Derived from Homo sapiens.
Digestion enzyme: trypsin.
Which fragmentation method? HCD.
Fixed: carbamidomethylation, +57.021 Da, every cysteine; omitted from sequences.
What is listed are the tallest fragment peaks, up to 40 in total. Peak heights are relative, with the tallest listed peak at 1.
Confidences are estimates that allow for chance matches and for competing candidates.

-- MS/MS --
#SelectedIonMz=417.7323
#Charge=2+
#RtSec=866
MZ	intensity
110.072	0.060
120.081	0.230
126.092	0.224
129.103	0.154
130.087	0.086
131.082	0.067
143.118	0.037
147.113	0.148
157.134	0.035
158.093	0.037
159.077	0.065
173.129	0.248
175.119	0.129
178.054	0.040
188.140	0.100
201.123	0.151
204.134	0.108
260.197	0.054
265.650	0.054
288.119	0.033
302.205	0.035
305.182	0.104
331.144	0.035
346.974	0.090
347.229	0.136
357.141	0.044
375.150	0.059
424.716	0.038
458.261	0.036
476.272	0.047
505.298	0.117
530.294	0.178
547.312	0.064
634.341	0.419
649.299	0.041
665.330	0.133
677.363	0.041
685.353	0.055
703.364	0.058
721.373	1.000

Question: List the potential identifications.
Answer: ISSAESLK, probability 99%

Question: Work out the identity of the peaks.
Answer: 147.11 y1 | 260.20 y2 | 347.23 y3 | 476.27 y4 | 547.31 y5 | 634.34 y6 | 721.37 y7 | 201.12 b2 | 129.10 y1-H2O | 130.09 y1-NH3 | 458.26 y4-H2O | 703.36 y7-H2O | 173.13 a2 | 131.08 SA-CO internal | 159.08 SA internal | 288.12 SAE internal | 375.15 SSAE internal

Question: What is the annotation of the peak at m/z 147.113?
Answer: Peak at m/z 147.113, assigned y1: the last residue (K), charge 1+.

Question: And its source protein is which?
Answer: Ovalbumin (SERPINB14, P01012, Gallus gallus), residues 316 to 323.

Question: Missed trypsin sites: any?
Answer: Count: 0.